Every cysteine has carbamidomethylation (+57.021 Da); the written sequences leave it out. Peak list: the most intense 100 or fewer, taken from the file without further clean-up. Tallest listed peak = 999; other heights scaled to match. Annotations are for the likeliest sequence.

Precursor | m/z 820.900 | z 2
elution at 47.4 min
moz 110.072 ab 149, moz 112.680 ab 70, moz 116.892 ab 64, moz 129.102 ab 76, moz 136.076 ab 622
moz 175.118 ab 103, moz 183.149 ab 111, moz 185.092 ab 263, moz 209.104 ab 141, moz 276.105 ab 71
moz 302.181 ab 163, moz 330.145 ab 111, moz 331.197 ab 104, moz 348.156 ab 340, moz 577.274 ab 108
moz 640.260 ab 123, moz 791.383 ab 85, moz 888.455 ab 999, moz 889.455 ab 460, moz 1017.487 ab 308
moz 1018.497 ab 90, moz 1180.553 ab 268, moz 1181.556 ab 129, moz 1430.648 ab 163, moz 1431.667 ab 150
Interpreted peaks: 175.118 y_1+, 577.274 y_5+, 791.383 y_7+, 888.455 y_8+, 1017.487 y_9+, 1180.553 y_10+, 1430.648 y_12+, 183.149 a_2+, 185.092 internal PS, 330.145 internal PSY-H2O, 348.156 internal PSY, 640.260 internal PSYYE, 136.076 Y immonium, 889.455 y_8+ isotope, 1018.497 y_9+ isotope, 1181.556 y_10+ isotope
Rank 1: IPSYYEPLTSNNSR (prob. 90%)
Chemical formula: C72H109N19O25; Calculated monoisotopic mass: 1639.7842 Da; Bonds covered: 7 of 13; Protein's organism: Phaeodactylum tricornutum; Measured neutral mass: 1639.785 Da; Order not shown by the fragments: I1-P2, S3-Y4, L8-T9, S10-S13

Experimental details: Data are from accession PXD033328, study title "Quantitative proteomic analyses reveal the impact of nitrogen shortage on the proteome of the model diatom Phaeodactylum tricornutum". Organism: Phaeodactylum tricornutum. Experimental condition: strain: Pt1 CCMP2561; material: cells; time: 7 days. Protein cleavage by trypsin. Data were collected with HCD fragmentation on Q Exactive HF.